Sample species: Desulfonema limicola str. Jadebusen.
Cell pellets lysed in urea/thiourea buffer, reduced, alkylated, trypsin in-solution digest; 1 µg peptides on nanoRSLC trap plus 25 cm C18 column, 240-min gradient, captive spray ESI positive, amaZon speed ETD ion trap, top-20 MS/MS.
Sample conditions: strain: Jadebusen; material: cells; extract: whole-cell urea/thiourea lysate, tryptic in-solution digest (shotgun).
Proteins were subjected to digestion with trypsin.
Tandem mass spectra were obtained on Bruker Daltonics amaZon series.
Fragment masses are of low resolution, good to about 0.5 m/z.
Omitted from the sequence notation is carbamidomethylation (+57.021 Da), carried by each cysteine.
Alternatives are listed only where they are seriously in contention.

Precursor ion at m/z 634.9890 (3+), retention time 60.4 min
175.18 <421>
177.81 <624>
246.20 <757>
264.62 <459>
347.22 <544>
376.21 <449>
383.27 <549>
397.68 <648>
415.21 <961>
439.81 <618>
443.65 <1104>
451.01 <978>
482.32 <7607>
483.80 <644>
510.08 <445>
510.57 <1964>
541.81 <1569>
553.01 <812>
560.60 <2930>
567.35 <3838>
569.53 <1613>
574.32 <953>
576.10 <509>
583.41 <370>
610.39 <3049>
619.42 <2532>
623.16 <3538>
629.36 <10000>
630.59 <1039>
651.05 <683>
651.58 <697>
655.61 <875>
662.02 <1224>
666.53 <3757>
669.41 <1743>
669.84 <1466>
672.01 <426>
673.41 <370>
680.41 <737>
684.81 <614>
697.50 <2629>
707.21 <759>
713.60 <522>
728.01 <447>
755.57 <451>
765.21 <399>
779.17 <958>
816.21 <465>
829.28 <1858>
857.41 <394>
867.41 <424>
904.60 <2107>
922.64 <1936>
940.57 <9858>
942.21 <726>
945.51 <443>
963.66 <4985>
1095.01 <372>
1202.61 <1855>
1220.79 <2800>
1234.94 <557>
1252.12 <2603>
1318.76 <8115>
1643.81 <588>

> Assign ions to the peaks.
mz,ion
175.18,y1
246.20,y2
347.22,y3
383.27,y7 2+
482.32,y9 2+
510.57,y4 or b11-H2O 2+
567.35,y5
610.39,b13-H2O 2+
619.42,b13 2+
629.36,precursor-H2O 3+
666.53,y6
697.50,b15 2+
755.57,b8
779.17,b16 2+
829.28,b17 2+
922.64,b10-H2O
940.57,b10
963.66,y9
1220.79,b13-NH3
1318.76,b14-H2O

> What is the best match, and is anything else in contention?
IHASSGTTGQPTVVGYTAR, probability 0.99

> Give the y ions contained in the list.
y1, y2, y3, y5, y6, y7 and y9.

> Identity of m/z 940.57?
At m/z 940.57: b10, corresponding to the first 10 residues (IHASSGTTGQ), charge 1+.

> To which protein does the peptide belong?
Phenylacetate-coenzyme A ligase (dnl_27470, A0A975GGN4), residues 87 to 105.